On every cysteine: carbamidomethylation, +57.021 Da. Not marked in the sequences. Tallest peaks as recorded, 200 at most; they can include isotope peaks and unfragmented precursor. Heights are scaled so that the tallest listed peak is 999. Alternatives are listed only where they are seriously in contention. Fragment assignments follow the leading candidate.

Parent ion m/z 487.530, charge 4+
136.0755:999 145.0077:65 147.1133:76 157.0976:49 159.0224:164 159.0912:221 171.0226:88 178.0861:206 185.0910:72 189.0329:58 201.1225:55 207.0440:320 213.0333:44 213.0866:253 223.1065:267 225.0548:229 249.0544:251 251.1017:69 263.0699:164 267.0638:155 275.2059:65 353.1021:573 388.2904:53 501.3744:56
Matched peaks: y1 = 147.11, y2 = 275.21, y3 = 388.29, y4 = 501.37, b2 = 251.10, a2 = 223.11, immonium Y = 136.08, immonium W = 159.09
Proposed peptides:
#1 YSPDIIDKINTWLIKK (90%)
PTMs: none
Formula: C92H147N21O25
Matched intensity: 40%
Bonds covered: 5 of 15

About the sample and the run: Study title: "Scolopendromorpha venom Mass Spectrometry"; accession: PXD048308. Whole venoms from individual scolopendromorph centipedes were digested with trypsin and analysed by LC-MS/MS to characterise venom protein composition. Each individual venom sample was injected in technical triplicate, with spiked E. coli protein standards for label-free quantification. Sample conditions: organism: Hemiscolopendra marginata; material: whole venom; extract: tryptic digest with spiked E. coli protein standards. Protein cleavage by trypsin. Measured on Q Exactive HF.